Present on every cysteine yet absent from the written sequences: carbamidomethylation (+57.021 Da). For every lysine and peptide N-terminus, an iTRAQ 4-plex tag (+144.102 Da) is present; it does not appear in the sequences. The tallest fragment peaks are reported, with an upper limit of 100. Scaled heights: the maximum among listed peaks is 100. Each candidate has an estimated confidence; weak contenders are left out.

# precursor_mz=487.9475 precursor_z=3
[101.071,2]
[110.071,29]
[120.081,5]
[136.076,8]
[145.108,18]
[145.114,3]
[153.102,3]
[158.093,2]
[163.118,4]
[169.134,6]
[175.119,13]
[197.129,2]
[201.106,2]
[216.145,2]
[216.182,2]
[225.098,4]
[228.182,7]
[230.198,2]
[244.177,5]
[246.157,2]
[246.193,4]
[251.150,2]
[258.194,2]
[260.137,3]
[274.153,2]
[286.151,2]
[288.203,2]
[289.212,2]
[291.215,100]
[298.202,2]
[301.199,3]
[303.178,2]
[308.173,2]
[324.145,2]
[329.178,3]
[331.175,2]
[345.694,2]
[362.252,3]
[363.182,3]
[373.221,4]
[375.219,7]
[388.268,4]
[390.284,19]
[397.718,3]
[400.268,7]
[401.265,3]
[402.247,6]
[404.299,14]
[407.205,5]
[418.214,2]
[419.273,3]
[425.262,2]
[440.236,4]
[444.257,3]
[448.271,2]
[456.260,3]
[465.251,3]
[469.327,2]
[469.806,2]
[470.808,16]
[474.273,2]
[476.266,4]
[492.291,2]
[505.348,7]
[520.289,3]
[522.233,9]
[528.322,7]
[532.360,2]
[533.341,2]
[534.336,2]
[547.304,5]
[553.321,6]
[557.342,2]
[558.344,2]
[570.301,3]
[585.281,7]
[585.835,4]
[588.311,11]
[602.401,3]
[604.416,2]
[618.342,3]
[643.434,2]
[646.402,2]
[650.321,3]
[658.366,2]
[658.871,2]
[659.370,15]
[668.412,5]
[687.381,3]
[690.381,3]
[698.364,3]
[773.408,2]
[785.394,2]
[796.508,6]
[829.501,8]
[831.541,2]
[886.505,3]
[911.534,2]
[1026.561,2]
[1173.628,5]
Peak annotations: 120.081 -> immonium F, 136.076 -> immonium Y, 145.108 -> cleaved tag, 291.215 -> y1, 397.718 -> b4(2+), 404.299 -> y2, 407.205 -> b2, 470.808 -> y5(2+), 505.348 -> y3, 522.233 -> b3, 528.322 -> y6(2+), 585.835 -> y7(2+), 668.412 -> y4
Possible identities:
  FDDKYTLK [very strong, 99%]
Calculated mass: 1460.8241 Da | Mass error: -2.3 ppm | Matched intensity: 37% | Cleavages seen: 7 of 7 | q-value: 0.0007 | Observed mass: 1460.821 Da | Order not shown by the fragments: none

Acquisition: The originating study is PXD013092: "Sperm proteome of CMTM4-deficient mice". The sample is from Mus musculus. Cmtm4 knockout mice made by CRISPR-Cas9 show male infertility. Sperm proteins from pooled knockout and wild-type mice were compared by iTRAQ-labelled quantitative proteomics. Sample conditions: material: sperm; itraq mix: Cmtm4 knockout and wild type. Protein cleavage by trypsin. Instrument: Q Exactive.